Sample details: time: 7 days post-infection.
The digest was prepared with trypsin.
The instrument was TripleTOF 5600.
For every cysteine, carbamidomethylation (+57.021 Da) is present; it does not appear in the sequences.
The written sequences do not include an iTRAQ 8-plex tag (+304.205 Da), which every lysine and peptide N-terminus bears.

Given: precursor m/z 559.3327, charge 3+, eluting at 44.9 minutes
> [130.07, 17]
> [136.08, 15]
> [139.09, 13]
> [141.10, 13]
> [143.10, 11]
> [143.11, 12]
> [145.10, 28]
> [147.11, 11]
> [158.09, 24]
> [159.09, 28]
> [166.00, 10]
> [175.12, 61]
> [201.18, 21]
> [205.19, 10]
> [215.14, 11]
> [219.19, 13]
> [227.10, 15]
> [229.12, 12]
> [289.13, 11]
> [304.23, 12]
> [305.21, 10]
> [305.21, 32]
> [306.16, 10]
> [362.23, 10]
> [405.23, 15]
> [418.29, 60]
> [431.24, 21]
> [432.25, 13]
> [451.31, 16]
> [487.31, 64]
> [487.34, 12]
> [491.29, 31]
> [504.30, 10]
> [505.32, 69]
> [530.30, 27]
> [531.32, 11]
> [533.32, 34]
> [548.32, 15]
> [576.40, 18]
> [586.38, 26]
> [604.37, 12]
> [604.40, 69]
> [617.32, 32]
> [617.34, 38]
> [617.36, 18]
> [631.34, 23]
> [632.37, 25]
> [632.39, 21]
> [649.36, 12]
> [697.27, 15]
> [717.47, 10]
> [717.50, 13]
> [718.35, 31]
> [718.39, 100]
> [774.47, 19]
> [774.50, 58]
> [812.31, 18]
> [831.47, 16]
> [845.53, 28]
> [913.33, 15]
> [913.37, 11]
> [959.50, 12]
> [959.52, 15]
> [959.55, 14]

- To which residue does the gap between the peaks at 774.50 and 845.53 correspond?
  The difference is 71.03, which corresponds to alanine (A), residue mass 71.04.

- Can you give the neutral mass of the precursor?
  Neutral mass = 3 × (m/z − 1.00728) = 1674.976 Da.

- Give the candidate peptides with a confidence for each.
  LSVLGAITSVQQR - very high

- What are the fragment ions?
  y1-NH3 158.09; y1 175.12; int(IT) 215.14; intact tag 305.21; b1 418.29; y3 431.24; b2-H2O 487.31; b2 505.32; y4 530.30; a3 576.40; b3-H2O 586.38; b3 604.40; y5 617.34; b4 717.50; y6 718.39; b5 774.50; y7 831.47; b6 845.53; y9 959.52

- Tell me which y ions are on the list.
  y1, y3, y4, y5, y6, y7 and y9.